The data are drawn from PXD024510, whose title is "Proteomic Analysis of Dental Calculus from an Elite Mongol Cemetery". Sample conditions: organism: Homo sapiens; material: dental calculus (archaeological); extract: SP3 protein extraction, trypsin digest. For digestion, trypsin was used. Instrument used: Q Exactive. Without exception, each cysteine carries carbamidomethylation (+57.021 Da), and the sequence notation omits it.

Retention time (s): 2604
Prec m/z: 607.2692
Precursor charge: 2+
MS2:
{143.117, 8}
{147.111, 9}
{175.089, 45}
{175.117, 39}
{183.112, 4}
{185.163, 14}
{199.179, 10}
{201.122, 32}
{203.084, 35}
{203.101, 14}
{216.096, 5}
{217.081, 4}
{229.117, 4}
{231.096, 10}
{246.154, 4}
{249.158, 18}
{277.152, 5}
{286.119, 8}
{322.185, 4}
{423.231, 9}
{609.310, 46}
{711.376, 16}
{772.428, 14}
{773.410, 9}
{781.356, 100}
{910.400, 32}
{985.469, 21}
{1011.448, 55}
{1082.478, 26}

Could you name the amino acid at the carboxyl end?
Arginine (R)

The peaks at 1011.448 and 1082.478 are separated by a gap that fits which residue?
The residue mass of alanine (A) is 71.037, which matches the gap of 71.030.

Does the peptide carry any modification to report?
No.

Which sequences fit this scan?
1) MATEGDWTFR: 99%

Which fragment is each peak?
175.089: a2, 175.117: y1, 203.084: b2, 203.101: int. TE-CO, 231.096: int. TE, 286.119: b3-H2O, 322.185: y2, 423.231: y3, 609.310: y4, 781.356: y6, 910.400: y7, 1011.448: y8, 1082.478: y9

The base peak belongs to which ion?
m/z: 781.356 | Ion: y6 | Description: the last 6 residues (GDWTFR), charge 1+

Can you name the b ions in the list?
b2.